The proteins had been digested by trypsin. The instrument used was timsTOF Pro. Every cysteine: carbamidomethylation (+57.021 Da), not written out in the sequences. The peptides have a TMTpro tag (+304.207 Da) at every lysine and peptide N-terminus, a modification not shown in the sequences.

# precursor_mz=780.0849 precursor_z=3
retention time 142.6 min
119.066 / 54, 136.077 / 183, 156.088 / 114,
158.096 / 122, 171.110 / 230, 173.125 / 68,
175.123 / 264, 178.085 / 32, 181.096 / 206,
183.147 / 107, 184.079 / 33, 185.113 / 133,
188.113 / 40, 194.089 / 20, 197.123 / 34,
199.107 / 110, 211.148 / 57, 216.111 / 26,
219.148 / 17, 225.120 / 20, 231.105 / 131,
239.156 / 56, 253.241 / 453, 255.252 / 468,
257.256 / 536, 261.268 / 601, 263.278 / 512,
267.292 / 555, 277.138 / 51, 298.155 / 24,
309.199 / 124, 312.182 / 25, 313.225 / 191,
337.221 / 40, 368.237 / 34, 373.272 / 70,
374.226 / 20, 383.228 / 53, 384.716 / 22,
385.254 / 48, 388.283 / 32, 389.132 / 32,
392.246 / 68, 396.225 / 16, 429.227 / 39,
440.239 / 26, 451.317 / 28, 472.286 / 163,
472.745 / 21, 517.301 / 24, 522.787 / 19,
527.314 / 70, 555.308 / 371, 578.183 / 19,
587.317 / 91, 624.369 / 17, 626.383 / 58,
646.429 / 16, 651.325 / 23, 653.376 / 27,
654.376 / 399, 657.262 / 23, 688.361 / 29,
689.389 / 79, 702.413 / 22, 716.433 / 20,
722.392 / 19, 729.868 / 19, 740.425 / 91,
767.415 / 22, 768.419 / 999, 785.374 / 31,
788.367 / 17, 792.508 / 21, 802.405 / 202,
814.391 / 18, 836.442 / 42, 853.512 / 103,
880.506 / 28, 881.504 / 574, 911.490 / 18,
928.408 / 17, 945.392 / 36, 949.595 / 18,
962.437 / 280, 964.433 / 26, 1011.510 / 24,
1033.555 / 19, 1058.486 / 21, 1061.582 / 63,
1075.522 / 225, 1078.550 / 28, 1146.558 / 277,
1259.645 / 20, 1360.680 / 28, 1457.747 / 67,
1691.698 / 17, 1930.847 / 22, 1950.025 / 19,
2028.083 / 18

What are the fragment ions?
385.25 y3 +PLR; 472.29 y4 +S; 587.32 y5 +D; 688.36 y6 +T; 802.41 y7 +N; 962.44 y8 +C; 1075.52 y9 +L; 1146.56 y10 +A; 1259.65 y11 +I; 1360.68 y12 +T; 1457.75 y13 +P; 392.25 b1 +S; 555.31 b2 +Y; 654.38 b3 +V; 768.42 b4 +N; 881.50 b5 +L; 785.37 y7-NH3; 1058.49 y9-NH3; 1061.58 b7-H2O; 527.31 a2; 626.38 a3; 740.43 a4; 853.51 a5; 383.23 int(PTIA); 136.08 Imm-Y

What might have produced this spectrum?
* SYVNLPTIALCNTDSPLR | 99%

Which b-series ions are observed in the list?
b1, b2, b3, b4 and b5.

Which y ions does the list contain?
y3, y4, y5, y6, y7, y8, y9, y10, y11, y12 and y13.